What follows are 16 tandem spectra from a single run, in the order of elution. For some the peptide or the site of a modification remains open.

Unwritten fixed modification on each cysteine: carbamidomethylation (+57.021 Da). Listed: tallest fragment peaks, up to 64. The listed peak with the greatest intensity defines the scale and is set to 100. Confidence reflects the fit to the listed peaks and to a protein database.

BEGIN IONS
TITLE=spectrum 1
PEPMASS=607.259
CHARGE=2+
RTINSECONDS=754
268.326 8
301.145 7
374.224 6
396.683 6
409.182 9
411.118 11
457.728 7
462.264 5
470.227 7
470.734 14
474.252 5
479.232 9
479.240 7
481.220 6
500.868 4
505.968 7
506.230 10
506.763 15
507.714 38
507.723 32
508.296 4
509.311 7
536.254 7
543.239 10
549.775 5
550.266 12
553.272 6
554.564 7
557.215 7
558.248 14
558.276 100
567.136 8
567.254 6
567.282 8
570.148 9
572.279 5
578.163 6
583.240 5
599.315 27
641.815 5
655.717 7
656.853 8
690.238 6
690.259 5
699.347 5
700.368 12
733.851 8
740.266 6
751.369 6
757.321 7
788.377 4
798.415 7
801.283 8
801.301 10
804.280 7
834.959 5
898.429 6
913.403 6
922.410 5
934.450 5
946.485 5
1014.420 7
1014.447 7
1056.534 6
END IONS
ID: ASSTS[Phospho]TPEPTR
Posterior probability: 25%
Other candidates: ASST[Phospho]STPEPTR, 25%; ASS[Phospho]TSTPEPTR, 20%; AS[Phospho]STSTPEPTR, 10%
The site of the modification is ambiguous.
Protein's organism: Homo sapiens
Fragment assignments for the first candidate:
* 479.232 = y9-H3PO4^2
* 558.276 = p-H3PO4^2
* 599.315 = y5
* 700.368 = y6

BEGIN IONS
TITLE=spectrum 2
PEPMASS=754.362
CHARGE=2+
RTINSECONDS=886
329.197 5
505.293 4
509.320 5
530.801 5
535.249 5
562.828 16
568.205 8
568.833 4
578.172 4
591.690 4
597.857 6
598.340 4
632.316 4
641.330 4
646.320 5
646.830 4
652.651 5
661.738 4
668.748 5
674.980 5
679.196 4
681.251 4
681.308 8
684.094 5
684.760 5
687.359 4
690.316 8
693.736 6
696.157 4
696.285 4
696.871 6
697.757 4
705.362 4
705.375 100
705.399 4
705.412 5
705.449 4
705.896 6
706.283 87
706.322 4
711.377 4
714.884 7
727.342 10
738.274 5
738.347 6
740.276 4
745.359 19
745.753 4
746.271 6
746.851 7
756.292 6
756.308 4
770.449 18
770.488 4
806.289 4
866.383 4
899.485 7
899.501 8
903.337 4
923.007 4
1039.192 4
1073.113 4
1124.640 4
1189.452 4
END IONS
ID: SES[Phospho]PKEPEQLRK
Posterior probability: 80%
Other candidates: S[Phospho]ESPKEPEQLRK, 20%
The site of the modification is ambiguous.
Fragment assignments for the first candidate:
* 505.293 = y8-H2O^2
* 562.828 = y9^2
* 632.316 = b11-H3PO4^2
* 646.320 = y10^2
* 681.308 = b11^2
* 705.375 = p-H3PO4^2
* 738.274 = b6
* 745.359 = p-H2O^2
* 770.449 = y6
* 866.383 = b8-H3PO4
* 899.501 = y7
* 1124.640 = y9

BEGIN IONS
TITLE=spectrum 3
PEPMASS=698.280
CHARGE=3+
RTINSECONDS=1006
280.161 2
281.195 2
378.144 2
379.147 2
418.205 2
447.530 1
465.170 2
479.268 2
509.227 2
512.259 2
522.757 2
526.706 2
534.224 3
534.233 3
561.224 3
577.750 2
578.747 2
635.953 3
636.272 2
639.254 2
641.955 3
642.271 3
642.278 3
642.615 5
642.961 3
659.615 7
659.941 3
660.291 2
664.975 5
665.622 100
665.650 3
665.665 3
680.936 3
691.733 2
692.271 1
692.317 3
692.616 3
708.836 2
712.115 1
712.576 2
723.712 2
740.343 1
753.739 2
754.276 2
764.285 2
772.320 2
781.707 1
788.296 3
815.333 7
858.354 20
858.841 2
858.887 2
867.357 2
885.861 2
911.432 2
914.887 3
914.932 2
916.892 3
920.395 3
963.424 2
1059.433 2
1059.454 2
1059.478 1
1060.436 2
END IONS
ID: S[Phospho]PISSGSGGSHMSGTSSSSGMK
Posterior probability: 90%
Other candidates: none in contention
Intensity explained: 55%
Protein's organism: Homo sapiens
Stretches of unproven order: S5-G9, S10-H11, M12-K22
Fragment assignments:
* 280.161 = b3-H3PO4
* 378.144 = b3
* 465.170 = b4
* 534.233 = b12-H3PO4^2
* 577.750 = b13-H3PO4^2
* 642.271 = y13^2
* 642.615 = y21^3
* 665.622 = p-H3PO4^3
* 692.271 = p-H2O^3
* 692.616 = p-NH3^3
* 858.354 = y19^2
* 914.887 = y20^2
* 963.424 = y21^2
* 1059.454 = y11

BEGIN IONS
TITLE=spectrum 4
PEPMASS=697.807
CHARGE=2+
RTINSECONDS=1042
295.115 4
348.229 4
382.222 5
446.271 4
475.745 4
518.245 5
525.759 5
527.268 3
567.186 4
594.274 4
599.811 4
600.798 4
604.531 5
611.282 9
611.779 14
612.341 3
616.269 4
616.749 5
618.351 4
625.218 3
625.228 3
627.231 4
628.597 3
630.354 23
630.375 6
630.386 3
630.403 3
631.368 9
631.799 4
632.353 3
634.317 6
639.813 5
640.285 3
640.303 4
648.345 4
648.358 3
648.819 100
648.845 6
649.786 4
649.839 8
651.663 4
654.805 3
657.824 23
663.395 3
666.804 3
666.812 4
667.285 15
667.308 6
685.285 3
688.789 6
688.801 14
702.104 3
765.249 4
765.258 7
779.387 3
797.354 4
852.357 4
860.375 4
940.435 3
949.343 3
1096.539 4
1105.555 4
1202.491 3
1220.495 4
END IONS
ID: [Gln->pyro-Glu]-QGSGRES[Phospho]PSLASR
Posterior probability: 90%
Other candidates: none in contention
Intensity explained: 43%
Protein's organism: Homo sapiens
Stretches of unproven order: Q1-E6, P8-S9, L10-S12
Fragment assignments:
* 446.271 = y4
* 518.245 = b11-H3PO4^2
* 612.341 = y6-H2O
* 630.354 = y6
* 648.819 = p-H3PO4^2
* 667.285 = b7-H3PO4
* 688.801 = p-H2O^2
* 765.258 = b7
* 797.354 = y7
* 949.343 = b9
* 1202.491 = b12-H2O
* 1220.495 = b12

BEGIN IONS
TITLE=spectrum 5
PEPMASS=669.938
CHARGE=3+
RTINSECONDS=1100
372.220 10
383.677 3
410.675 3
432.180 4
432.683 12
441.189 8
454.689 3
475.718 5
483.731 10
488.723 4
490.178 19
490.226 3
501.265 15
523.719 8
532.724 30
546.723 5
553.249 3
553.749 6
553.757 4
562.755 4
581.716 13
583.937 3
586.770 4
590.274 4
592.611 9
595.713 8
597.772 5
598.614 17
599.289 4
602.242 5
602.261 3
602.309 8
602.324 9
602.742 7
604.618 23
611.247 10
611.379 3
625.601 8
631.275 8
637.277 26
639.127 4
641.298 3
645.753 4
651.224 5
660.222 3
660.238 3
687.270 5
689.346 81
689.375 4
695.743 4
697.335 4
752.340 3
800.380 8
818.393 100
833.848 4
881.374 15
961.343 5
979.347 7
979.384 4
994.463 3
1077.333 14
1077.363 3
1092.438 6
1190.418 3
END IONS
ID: SRPTS[Phospho]EGS[Phospho]DIESTEPQK
Posterior probability: 45%
Other candidates: SRPT[Phospho]SEGS[Phospho]DIESTEPQK, 20%; S[Phospho]RPTSEGS[Phospho]DIESTEPQK, 20%; S[Phospho]RPTS[Phospho]EGSDIESTEPQK, 5%
The site of the modification is ambiguous.
Protein's organism: Homo sapiens
Fragment assignments for the first candidate:
* 372.220 = y3
* 490.178 = b9-H3PO4^2
* 501.265 = y4
* 546.723 = b10-H3PO4^2
* 586.770 = y11-H3PO4^2
* 595.713 = b10^2
* 602.309 = y5
* 611.247 = b11-H3PO4^2
* 637.277 = p-H3PO4^3
* 651.224 = b11-H2O^2
* 660.238 = b11^2
* 689.346 = y6
* 697.335 = b7-H3PO4
* 800.380 = y7-H2O
* 818.393 = y7
* 833.848 = y15-H3PO4^2
* 979.347 = b9-H3PO4
* 1077.333 = b9
* 1092.438 = b10-H3PO4
* 1190.418 = b10

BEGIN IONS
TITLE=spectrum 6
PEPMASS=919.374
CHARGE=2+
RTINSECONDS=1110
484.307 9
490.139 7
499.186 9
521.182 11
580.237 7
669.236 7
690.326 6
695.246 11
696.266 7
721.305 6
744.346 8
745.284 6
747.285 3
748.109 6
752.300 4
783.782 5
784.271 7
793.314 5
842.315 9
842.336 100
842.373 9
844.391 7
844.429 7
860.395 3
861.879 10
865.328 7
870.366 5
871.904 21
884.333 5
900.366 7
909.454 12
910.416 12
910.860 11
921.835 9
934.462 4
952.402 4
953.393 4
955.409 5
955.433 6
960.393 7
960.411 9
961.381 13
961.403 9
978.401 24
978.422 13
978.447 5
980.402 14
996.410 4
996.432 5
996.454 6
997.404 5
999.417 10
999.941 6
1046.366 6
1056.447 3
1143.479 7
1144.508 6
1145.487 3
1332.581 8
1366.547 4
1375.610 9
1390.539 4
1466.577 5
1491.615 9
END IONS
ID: MSQCTSSTIPSSS[Phospho]QEK
Posterior probability: 35%
Other candidates: MSQCTSSTIPSS[Phospho]SQEK, 30%; MSQCTSSTIPS[Phospho]SSQEK, 25%
The site of the modification is ambiguous.
Protein's organism: Homo sapiens
Fragment assignments for the first candidate:
* 490.139 = b4-NH3
* 695.246 = b6
* 744.346 = y7-H3PO4
* 745.284 = y6
* 842.336 = y7
* 865.328 = b8-H2O
* 870.366 = p-H3PO4^2
* 910.860 = p-NH3^2
* 955.409 = y8
* 978.401 = b9-H2O
* 996.410 = b9
* 997.404 = b9 isotope
* 1056.447 = y9
* 1143.479 = y10
* 1491.615 = y13

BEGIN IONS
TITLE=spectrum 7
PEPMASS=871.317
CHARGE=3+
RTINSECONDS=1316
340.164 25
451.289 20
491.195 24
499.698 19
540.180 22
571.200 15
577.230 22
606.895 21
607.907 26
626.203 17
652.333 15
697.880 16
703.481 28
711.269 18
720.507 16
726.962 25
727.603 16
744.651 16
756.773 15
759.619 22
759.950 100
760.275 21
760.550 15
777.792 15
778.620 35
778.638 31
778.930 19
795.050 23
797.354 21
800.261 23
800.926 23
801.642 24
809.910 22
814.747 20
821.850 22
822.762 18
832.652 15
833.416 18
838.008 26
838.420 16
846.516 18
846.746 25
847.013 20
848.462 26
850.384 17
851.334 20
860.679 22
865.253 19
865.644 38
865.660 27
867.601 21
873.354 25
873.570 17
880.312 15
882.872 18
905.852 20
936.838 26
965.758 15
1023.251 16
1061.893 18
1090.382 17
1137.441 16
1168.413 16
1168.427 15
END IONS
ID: DYGPGSYGGMDRDY[Phospho]GHGSY[Phospho]GGQR
Posterior probability: 80%
Other candidates: DYGPGSYGGMDRDY[Phospho]GHGS[Phospho]YGGQR, 5%
The site of the modification is ambiguous.
Protein's organism: Homo sapiens
Fragment assignments for the first candidate:
* 491.195 = y9-NH3^2
* 499.698 = y9^2
* 577.230 = b6
* 756.773 = y12^2
* 759.619 = y20^3
* 778.620 = y21^3
* 865.644 = p-NH3^3
* 936.838 = y16^2
* 1061.893 = y18^2
* 1090.382 = y19^2

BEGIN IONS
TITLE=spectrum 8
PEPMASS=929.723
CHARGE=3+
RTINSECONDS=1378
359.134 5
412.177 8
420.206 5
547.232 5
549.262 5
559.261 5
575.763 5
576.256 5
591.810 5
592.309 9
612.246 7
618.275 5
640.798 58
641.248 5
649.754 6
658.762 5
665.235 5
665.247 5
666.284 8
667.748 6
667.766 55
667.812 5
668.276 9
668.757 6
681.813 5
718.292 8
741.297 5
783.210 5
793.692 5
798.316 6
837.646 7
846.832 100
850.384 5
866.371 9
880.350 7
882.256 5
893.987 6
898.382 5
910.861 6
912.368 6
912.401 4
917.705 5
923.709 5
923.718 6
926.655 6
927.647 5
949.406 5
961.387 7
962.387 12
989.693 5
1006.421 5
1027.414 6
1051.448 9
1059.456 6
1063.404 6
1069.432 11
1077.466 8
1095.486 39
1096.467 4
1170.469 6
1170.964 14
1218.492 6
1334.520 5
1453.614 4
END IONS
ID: SSSSVTTSETQPCTPSSSDY[Phospho]SDLQR
Posterior probability: 55%
Other candidates: SSSSVTTSETQPCTPSSSDYS[Phospho]DLQR, 20%; SSSSVTTSETQPCTPSSS[Phospho]DYSDLQR, 15%
The site of the modification is ambiguous.
Protein's organism: Homo sapiens
Fragment assignments for the first candidate:
* 549.262 = b6
* 658.762 = y11-H2O^2
* 667.766 = y11^2
* 718.292 = y12^2
* 798.316 = y13^2
* 846.832 = y14^2
* 866.371 = b9
* 910.861 = y15^2
* 923.709 = p-H2O^3
* 949.406 = b10-H2O
* 961.387 = y16^2
* 1063.404 = y8
* 1069.432 = y18^2
* 1077.466 = b11-H2O
* 1095.486 = b11
* 1170.469 = y20^2
* 1170.964 = y20^2 isotope
* 1334.520 = y11
* 1453.614 = b14

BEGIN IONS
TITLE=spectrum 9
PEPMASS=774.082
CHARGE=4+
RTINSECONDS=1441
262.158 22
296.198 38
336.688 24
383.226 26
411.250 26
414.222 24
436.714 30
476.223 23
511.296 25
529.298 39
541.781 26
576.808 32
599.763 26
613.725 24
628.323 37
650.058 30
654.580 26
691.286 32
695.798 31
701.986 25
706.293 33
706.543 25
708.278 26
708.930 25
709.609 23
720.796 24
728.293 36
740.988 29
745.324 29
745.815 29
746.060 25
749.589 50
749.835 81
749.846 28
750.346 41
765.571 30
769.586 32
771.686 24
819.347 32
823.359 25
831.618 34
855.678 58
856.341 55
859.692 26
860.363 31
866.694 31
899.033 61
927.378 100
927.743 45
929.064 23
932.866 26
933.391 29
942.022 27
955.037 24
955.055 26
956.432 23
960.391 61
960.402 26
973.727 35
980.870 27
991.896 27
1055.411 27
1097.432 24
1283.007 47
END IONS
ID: LTVSQGNTSVQQDKS[Phospho]DES[Phospho]DSSLSEVHR
Posterior probability: 15%
Other candidates: LTVSQGNTSVQQDKSDES[Phospho]DS[Phospho]SLSEVHR, 15%; LTVSQGNTSVQQDKSDES[Phospho]DSS[Phospho]LSEVHR, 5%; LTVSQGNTSVQQDKSDES[Phospho]DSSLS[Phospho]EVHR, 5%
The site of the modification is ambiguous.
Fragment assignments for the first candidate:
* 296.198 = b3-H2O
* 383.226 = b4-H2O
* 411.250 = y3
* 414.222 = y7^2
* 511.296 = b5-H2O
* 529.298 = b5
* 720.796 = y12^2
* 745.815 = y26^4
* 746.060 = y26^4 isotope
* 749.589 = p-H3PO4^4
* 749.835 = p-H3PO4^4 isotope
* 749.846 = p-H3PO4^4 isotope
* 769.586 = p-H2O^4
* 819.347 = y14-H3PO4^2
* 855.678 = y22^3
* 927.378 = y24^3
* 960.391 = y25^3
* 973.727 = b26^3
* 980.870 = y16-H2O^2
* 1283.007 = y22^2

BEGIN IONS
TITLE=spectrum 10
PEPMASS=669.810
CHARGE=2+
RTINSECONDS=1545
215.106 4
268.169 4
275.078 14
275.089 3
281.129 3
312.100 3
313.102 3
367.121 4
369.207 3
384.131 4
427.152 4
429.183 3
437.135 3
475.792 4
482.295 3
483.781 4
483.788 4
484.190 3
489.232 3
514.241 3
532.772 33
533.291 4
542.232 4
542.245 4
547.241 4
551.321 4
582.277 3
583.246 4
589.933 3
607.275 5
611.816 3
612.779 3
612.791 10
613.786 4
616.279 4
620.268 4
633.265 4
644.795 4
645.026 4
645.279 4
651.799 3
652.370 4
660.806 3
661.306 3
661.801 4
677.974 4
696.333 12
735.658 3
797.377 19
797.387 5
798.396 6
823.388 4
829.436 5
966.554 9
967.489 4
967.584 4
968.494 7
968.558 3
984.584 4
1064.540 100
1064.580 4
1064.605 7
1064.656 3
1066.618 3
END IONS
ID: NCPAVTLTS[Phospho]PAK
Posterior probability: 85%
Other candidates: NCPAVTLT[Phospho]SPAK, 10%
The site of the modification is ambiguous.
Intensity explained: 54%
Protein's organism: Homo sapiens
Stretches of unproven order: A4-V5, T8-K12
Fragment assignments for the first candidate:
* 275.078 = b2
* 482.295 = internal PAVTL
* 483.788 = y10-H3PO4^2
* 514.241 = a5
* 532.772 = y10^2
* 542.245 = b5
* 583.246 = y5
* 612.791 = y11^2
* 660.806 = p-H2O^2
* 661.306 = p-NH3^2
* 696.333 = y6
* 797.377 = y7
* 966.554 = y10-H3PO4
* 967.489 = y9
* 1064.540 = y10

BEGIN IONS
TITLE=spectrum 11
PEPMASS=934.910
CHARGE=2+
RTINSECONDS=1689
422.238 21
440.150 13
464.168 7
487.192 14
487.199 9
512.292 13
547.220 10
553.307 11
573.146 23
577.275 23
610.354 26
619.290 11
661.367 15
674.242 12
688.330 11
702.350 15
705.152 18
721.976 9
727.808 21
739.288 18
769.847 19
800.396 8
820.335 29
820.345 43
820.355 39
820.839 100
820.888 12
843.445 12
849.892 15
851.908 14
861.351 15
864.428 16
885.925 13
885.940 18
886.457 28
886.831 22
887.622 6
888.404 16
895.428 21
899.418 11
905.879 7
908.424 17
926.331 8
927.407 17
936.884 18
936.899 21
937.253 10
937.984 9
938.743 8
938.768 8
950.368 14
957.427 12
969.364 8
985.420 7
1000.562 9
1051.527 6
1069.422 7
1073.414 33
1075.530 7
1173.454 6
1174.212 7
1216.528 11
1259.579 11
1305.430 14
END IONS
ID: TKPPEGYDT[Phospho]VTLY[Phospho]PK
Posterior probability: 55%
Other candidates: TKPPEGY[Phospho]DTVTLY[Phospho]PK, 30%
The site of the modification is ambiguous.
Protein's organism: Homo sapiens
Fragment assignments for the first candidate:
* 487.192 = y3
* 553.307 = b5
* 800.396 = y6
* 820.335 = y13^2
* 885.925 = p-H3PO4^2
* 888.404 = b8
* 1069.422 = b9

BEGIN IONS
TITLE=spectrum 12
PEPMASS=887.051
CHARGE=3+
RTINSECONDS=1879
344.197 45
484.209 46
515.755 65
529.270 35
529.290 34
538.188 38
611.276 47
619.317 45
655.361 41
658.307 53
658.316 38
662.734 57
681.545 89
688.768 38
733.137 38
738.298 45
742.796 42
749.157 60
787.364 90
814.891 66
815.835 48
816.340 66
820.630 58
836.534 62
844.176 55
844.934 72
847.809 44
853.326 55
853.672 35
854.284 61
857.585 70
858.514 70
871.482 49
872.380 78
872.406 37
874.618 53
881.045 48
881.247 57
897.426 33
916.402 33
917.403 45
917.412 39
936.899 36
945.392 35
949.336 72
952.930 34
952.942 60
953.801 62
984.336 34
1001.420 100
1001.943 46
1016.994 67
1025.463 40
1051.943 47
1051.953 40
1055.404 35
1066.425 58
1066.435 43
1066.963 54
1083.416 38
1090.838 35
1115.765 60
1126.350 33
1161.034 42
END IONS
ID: LES[Phospho]TARPSESSEEFLEEEPEQR
Posterior probability: 25%
Other candidates: LESTARPS[Phospho]ESSEEFLEEEPEQR, 10%; LEST[Phospho]ARPSESSEEFLEEEPEQR, 10%; LESTARPSES[Phospho]SEEFLEEEPEQR, 5%
The site of the modification is ambiguous.
Fragment assignments for the first candidate:
* 529.270 = y4
* 658.316 = y5
* 787.364 = y6
* 815.835 = b14^2
* 816.340 = b14^2 isotope
* 872.380 = b15^2
* 881.045 = p-H2O^3
* 916.402 = y7
* 936.899 = b16^2
* 1001.420 = b17^2

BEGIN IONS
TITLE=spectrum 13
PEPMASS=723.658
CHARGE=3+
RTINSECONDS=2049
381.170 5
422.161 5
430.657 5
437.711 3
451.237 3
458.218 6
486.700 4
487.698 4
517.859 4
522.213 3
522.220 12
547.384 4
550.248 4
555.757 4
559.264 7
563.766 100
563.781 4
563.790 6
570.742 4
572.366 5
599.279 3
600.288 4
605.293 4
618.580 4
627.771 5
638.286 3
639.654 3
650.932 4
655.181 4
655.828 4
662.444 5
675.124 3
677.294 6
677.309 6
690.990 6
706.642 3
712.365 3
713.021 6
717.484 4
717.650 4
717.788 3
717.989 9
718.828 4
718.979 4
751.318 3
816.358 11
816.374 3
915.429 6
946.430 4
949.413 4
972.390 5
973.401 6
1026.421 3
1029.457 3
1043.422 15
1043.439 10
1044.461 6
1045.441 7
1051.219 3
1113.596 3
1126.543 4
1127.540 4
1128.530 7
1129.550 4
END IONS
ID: ARHDS[Phospho]PDLAPNVTY[Phospho]SLPR
Posterior probability: 85%
Other candidates: none in contention
Intensity explained: 58%
Protein's organism: Homo sapiens
Stretches of unproven order: A1-D7, T13-L16, P17-R18
Fragment assignments:
* 381.170 = b7-H3PO4^2
* 437.711 = b8-H3PO4^2
* 458.218 = y7^2
* 486.700 = b8^2
* 522.220 = b9^2
* 563.766 = y9^2
* 570.742 = b10^2
* 599.279 = y10^2
* 627.771 = b11^2
* 655.828 = y11^2
* 677.294 = b12^2
* 690.990 = p-H3PO4^3
* 717.650 = p-H2O^3
* 717.989 = p-NH3^3
* 718.828 = b13-H2O^2
* 816.358 = y6
* 915.429 = y7
* 949.413 = b16^2
* 972.390 = b8
* 973.401 = b8 isotope
* 1026.421 = b9-NH3
* 1029.457 = y8
* 1043.422 = b9
* 1126.543 = y9
* 1127.540 = y9 isotope

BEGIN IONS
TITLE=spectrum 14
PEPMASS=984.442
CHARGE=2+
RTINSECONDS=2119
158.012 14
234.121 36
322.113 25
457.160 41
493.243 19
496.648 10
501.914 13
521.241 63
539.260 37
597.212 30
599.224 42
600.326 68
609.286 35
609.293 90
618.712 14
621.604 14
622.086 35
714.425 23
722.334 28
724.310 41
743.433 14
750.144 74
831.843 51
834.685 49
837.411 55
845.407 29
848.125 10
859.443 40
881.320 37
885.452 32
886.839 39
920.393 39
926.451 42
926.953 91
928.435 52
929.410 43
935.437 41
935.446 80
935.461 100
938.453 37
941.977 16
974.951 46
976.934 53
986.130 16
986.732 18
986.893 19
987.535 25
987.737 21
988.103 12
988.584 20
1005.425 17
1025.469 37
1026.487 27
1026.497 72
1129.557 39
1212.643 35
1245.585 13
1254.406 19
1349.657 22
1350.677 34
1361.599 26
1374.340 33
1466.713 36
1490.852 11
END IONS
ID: LHSS[Phospho]NPNLSTLDFGEEK
Posterior probability: 45%
Other candidates: LHS[Phospho]SNPNLSTLDFGEEK, 40%
The site of the modification is ambiguous.
Protein's organism: Homo sapiens
Fragment assignments for the first candidate:
* 521.241 = b5-H3PO4
* 609.286 = y5
* 724.310 = y6
* 837.411 = y7
* 935.446 = p-H3PO4^2
* 938.453 = y8
* 1025.469 = y9
* 1349.657 = y12

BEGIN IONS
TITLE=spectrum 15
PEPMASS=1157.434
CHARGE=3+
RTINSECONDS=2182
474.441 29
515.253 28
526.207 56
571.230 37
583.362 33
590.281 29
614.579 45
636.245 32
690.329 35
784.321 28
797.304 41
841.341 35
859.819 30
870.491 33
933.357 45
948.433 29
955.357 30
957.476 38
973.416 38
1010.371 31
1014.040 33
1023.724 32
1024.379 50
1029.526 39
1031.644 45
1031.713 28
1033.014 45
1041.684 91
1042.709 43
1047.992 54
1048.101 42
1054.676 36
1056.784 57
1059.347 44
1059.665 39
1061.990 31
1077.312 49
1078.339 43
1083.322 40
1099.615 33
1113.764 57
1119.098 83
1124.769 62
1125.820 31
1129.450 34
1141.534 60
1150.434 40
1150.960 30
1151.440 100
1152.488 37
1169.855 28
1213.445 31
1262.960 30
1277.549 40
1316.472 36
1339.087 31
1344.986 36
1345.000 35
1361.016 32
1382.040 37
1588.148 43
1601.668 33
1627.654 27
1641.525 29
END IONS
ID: YEDEVFGDSEPELDEES[Phospho]EDEVEEEQEER
Posterior probability: 60%
Other candidates: none in contention
Fragment assignments:
* 636.245 = b5
* 955.357 = b8
* 1024.379 = b9-H2O
* 1124.769 = p-H3PO4^3
* 1150.434 = y18^2
* 1151.440 = p-H2O^3

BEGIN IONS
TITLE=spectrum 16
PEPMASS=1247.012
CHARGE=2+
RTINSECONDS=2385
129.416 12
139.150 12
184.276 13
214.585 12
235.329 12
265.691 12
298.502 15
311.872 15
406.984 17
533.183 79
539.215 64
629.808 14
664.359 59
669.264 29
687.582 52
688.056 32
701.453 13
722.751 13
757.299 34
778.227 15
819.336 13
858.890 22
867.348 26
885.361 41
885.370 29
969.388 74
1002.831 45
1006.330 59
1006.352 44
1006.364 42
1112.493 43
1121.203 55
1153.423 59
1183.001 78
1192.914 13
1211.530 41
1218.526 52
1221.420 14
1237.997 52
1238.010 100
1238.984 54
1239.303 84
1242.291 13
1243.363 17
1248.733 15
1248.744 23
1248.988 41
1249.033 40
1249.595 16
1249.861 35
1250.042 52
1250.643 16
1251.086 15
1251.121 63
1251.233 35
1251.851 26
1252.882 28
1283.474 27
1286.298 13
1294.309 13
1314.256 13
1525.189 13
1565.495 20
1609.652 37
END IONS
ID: ENPSEEAQNLVEFTDEEGY[Phospho]GR
Posterior probability: 90%
Other candidates: none in contention
Intensity explained: 17%
Protein's organism: Homo sapiens
Stretches of unproven order: E1-A7, N9-L10, V11-E12, T14-R21
Fragment assignments:
* 539.215 = b5-H2O
* 757.299 = b7
* 867.348 = b8-H2O
* 885.361 = b8
* 1006.352 = y8
* 1112.493 = b10
* 1153.423 = y9
* 1237.997 = p-H2O^2

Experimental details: The analysed material came from Homo sapiens. Experimental condition: strain: HEK293T; material: cell lysate; extract: TiO2 phosphopeptide enrichment. The proteins were cleaved with trypsin.